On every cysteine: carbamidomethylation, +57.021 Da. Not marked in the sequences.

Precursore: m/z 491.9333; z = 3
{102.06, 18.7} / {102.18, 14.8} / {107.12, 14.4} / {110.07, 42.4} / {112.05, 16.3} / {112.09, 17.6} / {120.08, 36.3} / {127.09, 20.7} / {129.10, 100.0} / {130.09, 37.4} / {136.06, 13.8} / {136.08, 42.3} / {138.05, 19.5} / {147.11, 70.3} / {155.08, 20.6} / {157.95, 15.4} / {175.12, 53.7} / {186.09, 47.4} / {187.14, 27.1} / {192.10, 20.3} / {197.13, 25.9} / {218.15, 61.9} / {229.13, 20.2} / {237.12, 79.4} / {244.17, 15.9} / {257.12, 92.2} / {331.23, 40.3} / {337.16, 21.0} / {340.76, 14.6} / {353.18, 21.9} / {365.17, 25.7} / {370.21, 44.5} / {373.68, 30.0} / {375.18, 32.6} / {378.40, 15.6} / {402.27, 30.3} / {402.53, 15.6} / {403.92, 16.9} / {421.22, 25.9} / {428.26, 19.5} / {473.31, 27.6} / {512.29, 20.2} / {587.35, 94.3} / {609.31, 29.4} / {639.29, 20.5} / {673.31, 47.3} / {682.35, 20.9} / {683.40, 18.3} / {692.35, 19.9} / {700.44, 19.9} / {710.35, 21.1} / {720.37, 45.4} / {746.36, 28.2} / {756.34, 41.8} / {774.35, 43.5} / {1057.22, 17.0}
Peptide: AM[+15.9949]RPSNTLNAAIAK
Est. probability: 0.99
Monoisotopic mass: 1472.7769 Da
Bond coverage: 9 of 13
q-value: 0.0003
Neutral mass: 1472.778 Da
Assigned peaks:
{102.06, 18.7} unassigned / {102.18, 14.8} unassigned / {107.12, 14.4} unassigned / {110.07, 42.4} unassigned / {112.05, 16.3} unassigned / {112.09, 17.6} imm. R-NH3 / {120.08, 36.3} unassigned / {127.09, 20.7} unassigned / {129.10, 100.0} y1-H2O / {130.09, 37.4} y1-NH3 / {136.06, 13.8} unassigned / {136.08, 42.3} unassigned / {138.05, 19.5} unassigned / {147.11, 70.3} y1 / {155.08, 20.6} b2-CH4SO / {157.95, 15.4} unassigned / {175.12, 53.7} unassigned / {186.09, 47.4} unassigned / {187.14, 27.1} unassigned / {192.10, 20.3} unassigned / {197.13, 25.9} unassigned / {218.15, 61.9} y2 / {229.13, 20.2} unassigned / {237.12, 79.4} unassigned / {244.17, 15.9} unassigned / {257.12, 92.2} int. NAA / {331.23, 40.3} y3 / {337.16, 21.0} b6 2+ / {340.76, 14.6} unassigned / {353.18, 21.9} unassigned / {365.17, 25.7} unassigned / {370.21, 44.5} int. LNAA / {373.68, 30.0} unassigned / {375.18, 32.6} b3 / {378.40, 15.6} unassigned / {402.27, 30.3} y4 / {402.53, 15.6} unassigned / {403.92, 16.9} unassigned / {421.22, 25.9} unassigned / {428.26, 19.5} unassigned / {473.31, 27.6} y5 / {512.29, 20.2} unassigned / {587.35, 94.3} y6 / {609.31, 29.4} b6-CH4SO / {639.29, 20.5} unassigned / {673.31, 47.3} b6 / {682.35, 20.9} unassigned / {683.40, 18.3} y7-NH3 / {692.35, 19.9} unassigned / {700.44, 19.9} y7 / {710.35, 21.1} b7-CH4SO / {720.37, 45.4} unassigned / {746.36, 28.2} a7 / {756.34, 41.8} b7-H2O / {774.35, 43.5} b7 / {1057.22, 17.0} unassigned

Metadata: The enzyme used for digestion was trypsin. Instrument: Q Exactive (fragmentation by HCD).